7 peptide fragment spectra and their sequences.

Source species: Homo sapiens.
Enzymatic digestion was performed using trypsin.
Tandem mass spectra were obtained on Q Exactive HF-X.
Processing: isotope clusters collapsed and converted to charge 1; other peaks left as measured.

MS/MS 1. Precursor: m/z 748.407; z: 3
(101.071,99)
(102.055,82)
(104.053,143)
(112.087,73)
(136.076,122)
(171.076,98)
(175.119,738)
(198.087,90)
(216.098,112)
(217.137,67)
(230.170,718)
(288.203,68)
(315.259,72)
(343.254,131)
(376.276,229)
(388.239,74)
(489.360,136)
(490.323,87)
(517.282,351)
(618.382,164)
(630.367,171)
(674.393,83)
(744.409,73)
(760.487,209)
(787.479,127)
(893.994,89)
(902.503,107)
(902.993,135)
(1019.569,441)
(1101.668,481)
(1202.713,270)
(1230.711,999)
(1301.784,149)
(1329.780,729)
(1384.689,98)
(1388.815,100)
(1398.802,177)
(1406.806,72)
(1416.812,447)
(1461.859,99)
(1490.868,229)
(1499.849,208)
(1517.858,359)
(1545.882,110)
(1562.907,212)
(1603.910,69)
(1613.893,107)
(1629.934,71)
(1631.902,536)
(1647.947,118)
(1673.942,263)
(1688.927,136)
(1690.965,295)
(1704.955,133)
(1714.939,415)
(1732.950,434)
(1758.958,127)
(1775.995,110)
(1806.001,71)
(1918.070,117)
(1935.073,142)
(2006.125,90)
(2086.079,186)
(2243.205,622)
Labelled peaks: [(175.119, "y1 +R"), (760.487, "y4 +EVK[TMT6plex]"), (1019.569, "y7 +GSD"), (1384.689, "y10 +YSD"), (343.254, "b1 +[TMT6plex]-L"), (490.323, "b2 +F"), (618.382, "b3 +Q"), (315.259, "a1"), (2243.205, "prec"), (101.071, "imm(Q)"), (102.055, "imm(E)"), (112.087, "imm(R-NH3)"), (136.076, "imm(Y)"), (230.170, "cleaved tag")]
Hits:
1) [TMT6plex]-LFQQIYSDGSDEVK[TMT6plex]R (confidence 0.90)

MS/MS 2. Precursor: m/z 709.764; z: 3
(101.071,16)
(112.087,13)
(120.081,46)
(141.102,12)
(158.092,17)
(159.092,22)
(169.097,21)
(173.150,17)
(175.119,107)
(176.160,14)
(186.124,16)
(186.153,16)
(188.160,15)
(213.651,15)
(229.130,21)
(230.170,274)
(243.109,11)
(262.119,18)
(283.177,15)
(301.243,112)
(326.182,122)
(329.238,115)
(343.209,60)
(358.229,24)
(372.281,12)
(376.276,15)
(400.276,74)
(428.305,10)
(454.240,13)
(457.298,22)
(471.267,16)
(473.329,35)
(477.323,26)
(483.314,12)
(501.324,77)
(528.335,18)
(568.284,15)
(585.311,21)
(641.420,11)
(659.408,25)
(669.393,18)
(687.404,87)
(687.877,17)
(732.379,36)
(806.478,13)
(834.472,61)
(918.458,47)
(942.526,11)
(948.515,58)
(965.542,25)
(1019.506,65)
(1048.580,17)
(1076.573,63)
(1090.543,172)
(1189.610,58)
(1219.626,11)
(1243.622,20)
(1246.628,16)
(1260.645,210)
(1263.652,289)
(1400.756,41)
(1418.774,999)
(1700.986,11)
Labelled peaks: [(376.276, "y1 +K[TMT6plex]"), (473.329, "y2 +P"), (329.238, "b1 +[TMT6plex]-V"), (428.305, "b2 +V"), (669.393, "b8-H2O++"), (301.243, "a1"), (101.071, "imm(Q)"), (159.092, "imm(W)"), (230.170, "cleaved tag")]
Hits:
1) [TMT6plex]-VVPEK[TMT6plex]EQSWIPK[TMT6plex] (confidence 0.90)

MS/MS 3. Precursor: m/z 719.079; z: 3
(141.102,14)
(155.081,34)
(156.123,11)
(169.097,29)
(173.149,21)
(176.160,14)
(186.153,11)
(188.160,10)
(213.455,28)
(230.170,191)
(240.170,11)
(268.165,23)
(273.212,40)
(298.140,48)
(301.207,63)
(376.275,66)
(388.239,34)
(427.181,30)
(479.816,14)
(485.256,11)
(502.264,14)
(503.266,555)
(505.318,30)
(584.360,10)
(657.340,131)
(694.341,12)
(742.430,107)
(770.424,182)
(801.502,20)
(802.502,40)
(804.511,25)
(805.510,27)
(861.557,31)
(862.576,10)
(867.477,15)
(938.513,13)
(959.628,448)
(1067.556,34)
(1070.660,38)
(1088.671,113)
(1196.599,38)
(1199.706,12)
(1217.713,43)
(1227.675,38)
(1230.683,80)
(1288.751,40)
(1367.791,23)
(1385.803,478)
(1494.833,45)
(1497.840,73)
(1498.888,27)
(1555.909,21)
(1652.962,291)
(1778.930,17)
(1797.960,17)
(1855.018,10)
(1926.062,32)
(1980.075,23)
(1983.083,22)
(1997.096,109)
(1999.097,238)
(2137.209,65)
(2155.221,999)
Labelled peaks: [(376.275, "y1 +K[TMT6plex]"), (505.318, "y2 +E"), (862.576, "y3 +K[TMT6plex]"), (959.628, "y4 +P"), (1088.671, "y5 +E"), (1217.713, "y6 +E"), (1288.751, "y7 +A"), (1385.803, "y8 +P"), (1498.888, "y9 +L"), (1555.909, "y10 +G"), (1652.962, "y11 +P"), (1855.018, "y13 +SD"), (301.207, "b1 +[TMT6plex]-A"), (388.239, "b2 +S"), (503.266, "b3 +D"), (657.340, "b5 +PG"), (770.424, "b6 +L"), (867.477, "b7 +P"), (938.513, "b8 +A"), (1067.556, "b9 +E"), (1196.599, "b10 +E"), (1070.660, "y5-H2O"), (1199.706, "y6-H2O"), (1367.791, "y8-H2O"), (485.256, "b3-H2O"), (273.212, "a1"), (742.430, "a6"), (2155.221, "prec"), (141.102, "PA-CO internal"), (155.081, "PG internal"), (169.097, "PA internal"), (268.165, "PGL internal"), (298.140, "PAE internal"), (427.181, "PAEE internal"), (584.360, "EPK[TMT6plex] internal"), (230.170, "cleaved tag")]
Hits:
1) [TMT6plex]-ASDPGLPAEEPK[TMT6plex]EK[TMT6plex] (confidence 0.99)

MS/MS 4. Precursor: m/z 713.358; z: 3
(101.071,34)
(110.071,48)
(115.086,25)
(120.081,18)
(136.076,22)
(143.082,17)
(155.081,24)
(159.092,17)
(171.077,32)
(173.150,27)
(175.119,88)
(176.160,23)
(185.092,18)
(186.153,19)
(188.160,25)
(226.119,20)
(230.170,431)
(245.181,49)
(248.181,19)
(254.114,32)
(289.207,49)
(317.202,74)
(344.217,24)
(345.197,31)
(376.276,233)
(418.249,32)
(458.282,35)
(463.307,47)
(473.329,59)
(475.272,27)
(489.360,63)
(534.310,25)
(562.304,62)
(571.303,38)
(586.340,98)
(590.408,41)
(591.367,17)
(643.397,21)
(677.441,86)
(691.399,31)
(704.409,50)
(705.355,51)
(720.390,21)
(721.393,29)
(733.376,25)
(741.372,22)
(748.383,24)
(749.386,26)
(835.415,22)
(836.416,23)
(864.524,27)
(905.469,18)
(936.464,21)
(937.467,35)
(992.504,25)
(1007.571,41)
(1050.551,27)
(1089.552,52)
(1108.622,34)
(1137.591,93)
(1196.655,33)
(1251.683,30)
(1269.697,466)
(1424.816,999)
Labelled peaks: [(175.119, "y1 +R"), (905.469, "y9"), (992.504, "y10 +S"), (1089.552, "y11 +P"), (345.197, "b1 +[TMT6plex]-D"), (458.282, "b2 +I"), (586.340, "b3 +Q"), (733.376, "b4 +M[Oxidation]"), (317.202, "a1"), (101.071, "imm(Q)"), (230.170, "cleaved tag")]
Hits:
1) [TMT6plex]-DIQM[Oxidation]TQSPSTLSASVGDR (confidence 0.90)

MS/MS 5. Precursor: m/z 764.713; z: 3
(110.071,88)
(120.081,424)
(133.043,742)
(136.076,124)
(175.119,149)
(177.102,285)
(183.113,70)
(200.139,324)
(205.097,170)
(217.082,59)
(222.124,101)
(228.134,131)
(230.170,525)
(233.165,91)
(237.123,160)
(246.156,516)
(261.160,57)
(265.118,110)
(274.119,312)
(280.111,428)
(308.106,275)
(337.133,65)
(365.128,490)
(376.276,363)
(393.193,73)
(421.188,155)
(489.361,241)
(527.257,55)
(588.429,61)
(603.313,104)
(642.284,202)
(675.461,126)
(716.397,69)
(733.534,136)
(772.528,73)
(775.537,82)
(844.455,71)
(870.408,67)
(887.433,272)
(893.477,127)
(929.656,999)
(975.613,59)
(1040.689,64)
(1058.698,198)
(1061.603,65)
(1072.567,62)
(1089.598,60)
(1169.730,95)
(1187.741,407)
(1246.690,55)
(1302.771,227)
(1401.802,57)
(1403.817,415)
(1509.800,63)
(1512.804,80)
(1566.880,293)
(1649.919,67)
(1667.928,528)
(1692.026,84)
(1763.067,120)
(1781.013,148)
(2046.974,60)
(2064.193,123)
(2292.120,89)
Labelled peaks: [(175.119, "y1 +R"), (246.156, "y2 +A"), (887.433, "y8"), (603.313, "b4"), (716.397, "b5 +L"), (844.455, "b6 +Q"), (1072.567, "b8 +ID"), (2046.974, "b17"), (265.118, "y5-H2O++"), (870.408, "y8-NH3"), (2292.120, "prec"), (120.081, "imm(F)"), (230.170, "cleaved tag")]
Hits:
1) [TMT6plex]-AMGNLQIDFADPSRADDAR (confidence 0.90)

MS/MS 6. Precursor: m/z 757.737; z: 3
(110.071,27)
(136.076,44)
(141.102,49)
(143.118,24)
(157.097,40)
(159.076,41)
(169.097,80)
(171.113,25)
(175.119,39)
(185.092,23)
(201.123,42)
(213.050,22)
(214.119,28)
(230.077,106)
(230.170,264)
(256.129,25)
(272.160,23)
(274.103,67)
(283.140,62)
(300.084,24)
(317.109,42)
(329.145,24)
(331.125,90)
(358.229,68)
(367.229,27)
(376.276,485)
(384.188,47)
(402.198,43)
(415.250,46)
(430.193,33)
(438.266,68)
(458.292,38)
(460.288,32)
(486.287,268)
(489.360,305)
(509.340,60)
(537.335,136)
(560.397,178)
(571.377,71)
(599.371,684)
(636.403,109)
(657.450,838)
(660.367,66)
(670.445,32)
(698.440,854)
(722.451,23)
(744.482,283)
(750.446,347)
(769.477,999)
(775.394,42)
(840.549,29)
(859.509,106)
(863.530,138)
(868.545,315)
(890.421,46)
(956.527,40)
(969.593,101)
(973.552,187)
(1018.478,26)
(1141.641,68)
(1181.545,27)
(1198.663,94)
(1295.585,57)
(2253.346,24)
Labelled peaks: [(175.119, "y1 +R"), (460.288, "y4 +LAT"), (660.367, "y6 +AE"), (775.394, "y7 +D"), (890.421, "y8 +D"), (1018.478, "y9 +Q"), (1181.545, "y10 +Y"), (1295.585, "y11 +N"), (367.229, "b1 +[TMT6plex]-H"), (438.266, "b2 +A"), (537.335, "b3 +V"), (636.403, "b4 +V"), (750.446, "b5 +N"), (863.530, "b6 +L"), (509.340, "a3"), (722.451, "a5"), (110.071, "imm(H)"), (136.076, "imm(Y)"), (230.170, "cleaved tag")]
Hits:
1) [TMT6plex]-HAVVNLINYQDDAELATR (confidence 0.90)

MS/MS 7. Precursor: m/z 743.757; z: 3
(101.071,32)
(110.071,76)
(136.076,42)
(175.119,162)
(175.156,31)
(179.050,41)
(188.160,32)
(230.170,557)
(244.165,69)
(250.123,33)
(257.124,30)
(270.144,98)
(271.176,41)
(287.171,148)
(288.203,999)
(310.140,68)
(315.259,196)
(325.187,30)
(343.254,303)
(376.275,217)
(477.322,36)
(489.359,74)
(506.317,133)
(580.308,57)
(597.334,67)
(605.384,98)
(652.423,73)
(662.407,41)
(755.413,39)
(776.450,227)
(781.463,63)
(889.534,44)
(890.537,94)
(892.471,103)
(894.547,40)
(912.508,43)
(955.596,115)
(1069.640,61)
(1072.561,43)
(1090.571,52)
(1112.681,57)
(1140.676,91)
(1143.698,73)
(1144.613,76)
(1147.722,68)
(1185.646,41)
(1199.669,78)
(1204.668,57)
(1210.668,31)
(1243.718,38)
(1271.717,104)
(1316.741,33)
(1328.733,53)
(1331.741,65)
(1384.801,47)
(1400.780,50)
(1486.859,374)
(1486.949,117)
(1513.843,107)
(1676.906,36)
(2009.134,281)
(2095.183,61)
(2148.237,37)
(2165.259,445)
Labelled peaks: [(376.275, "y1 +K[TMT6plex]"), (489.359, "y2 +L"), (652.423, "y3 +Y"), (781.463, "y4 +E"), (894.547, "y5 +L"), (1210.668, "y8 +NAM"), (1204.668, "b7"), (955.596, "b5-CH4SO"), (1069.640, "b6-CH4SO"), (1140.676, "b7-CH4SO"), (1271.717, "b8-CH4SO"), (1384.801, "b9-CH4SO"), (1513.843, "b10-CH4SO"), (1676.906, "b11-CH4SO"), (136.076, "imm(Y)"), (230.170, "cleaved tag")]
Hits:
1) [TMT6plex]-GM[Oxidation]LK[TMT6plex]DNAMLEYLK[TMT6plex] (confidence 0.90)